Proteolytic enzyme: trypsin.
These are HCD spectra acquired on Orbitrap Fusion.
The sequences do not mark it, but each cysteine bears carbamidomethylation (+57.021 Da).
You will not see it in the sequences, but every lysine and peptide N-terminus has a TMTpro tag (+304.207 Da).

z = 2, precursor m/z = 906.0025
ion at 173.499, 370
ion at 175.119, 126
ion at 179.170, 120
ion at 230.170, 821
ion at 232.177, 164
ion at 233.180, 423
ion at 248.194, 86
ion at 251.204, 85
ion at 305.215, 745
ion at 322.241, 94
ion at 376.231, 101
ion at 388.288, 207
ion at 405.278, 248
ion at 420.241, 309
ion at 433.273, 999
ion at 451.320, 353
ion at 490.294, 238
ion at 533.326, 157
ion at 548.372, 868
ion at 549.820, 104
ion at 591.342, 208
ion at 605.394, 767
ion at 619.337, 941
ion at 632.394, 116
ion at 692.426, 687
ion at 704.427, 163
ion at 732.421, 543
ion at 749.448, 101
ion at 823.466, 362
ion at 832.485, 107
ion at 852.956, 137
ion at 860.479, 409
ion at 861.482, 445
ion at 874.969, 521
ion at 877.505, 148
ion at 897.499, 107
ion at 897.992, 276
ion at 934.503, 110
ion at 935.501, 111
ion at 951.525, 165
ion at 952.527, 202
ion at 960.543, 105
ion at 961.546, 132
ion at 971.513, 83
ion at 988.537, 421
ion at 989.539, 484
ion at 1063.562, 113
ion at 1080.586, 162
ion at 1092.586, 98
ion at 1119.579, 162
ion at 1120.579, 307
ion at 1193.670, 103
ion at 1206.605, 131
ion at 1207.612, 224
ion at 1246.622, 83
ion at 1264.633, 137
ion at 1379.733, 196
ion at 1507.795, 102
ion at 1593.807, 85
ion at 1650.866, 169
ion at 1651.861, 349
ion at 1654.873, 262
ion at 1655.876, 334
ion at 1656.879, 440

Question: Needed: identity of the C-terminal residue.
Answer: K, lysine.

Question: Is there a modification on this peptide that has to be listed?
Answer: None to report.

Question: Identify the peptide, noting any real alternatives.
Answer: QGELQQMSGPK
How sure: high, 99%

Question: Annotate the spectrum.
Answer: 451.320 [y1] | 548.372 [y2] | 605.394 [y3] | 692.426 [y4] | 823.466 [y5] | 951.525 [y6] | 433.273 [b1] | 490.294 [b2] | 619.337 [b3] | 732.421 [b4] | 860.479 [b5] | 988.537 [b6] | 1119.579 [b7] | 1206.605 [b8] | 934.503 [y6-NH3] | 971.513 [b6-NH3] | 405.278 [a1] | 591.342 [a3] | 704.427 [a4] | 832.485 [a5] | 960.543 [a6] | 305.215 [cleaved tag] | 861.482 [b5 13C] | 935.501 [y6-NH3 13C] | 989.539 [b6 13C]

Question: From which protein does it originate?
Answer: Ephexin-1 (Ngef, Q5BKC9), residues 484 to 494.